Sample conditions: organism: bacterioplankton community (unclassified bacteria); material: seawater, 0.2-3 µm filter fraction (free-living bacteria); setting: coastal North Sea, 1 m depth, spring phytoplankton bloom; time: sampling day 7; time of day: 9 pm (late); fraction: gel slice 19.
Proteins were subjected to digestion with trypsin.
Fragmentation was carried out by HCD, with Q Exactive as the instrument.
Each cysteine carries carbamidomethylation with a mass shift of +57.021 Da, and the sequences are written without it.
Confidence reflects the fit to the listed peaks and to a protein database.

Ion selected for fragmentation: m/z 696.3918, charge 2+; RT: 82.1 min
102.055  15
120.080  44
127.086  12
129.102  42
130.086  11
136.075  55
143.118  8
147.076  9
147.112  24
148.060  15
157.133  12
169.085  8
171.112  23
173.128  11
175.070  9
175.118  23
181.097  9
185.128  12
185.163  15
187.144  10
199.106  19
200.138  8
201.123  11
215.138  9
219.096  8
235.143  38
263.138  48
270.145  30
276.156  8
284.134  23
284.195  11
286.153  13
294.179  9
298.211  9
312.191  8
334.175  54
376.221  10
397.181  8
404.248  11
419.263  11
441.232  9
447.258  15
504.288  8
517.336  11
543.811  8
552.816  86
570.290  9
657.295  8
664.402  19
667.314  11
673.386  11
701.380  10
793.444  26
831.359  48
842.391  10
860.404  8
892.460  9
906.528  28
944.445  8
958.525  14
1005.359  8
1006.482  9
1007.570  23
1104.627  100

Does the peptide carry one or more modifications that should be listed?
Negative.

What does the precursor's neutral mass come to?
Subtract 1.00728 from the m/z and multiply the result by 2: 1390.769 Da.

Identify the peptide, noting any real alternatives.
SSIPTIEFLKEK
Conf.: almost certain
Could also be: none

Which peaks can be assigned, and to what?
102.055 [imm(E)]; 120.080 [imm(F)]; 129.102 [y1-H2O]; 130.086 [y1-NH3]; 147.076 [a2]; 147.112 [y1]; 175.070 [b2]; 270.145 [b3-H2O]; 276.156 [y2]; 294.179 [internal IPT-H2O]; 312.191 [internal IPT]; 404.248 [y3]; 441.232 [internal PTIE]; 504.288 [y8 2+]; 517.336 [y4]; 543.811 [y9-H2O 2+]; 552.816 [y9 2+]; 664.402 [y5]; 701.380 [internal PTIEFL]; 793.444 [y6]; 906.528 [y7]; 1007.570 [y8]; 1104.627 [y9]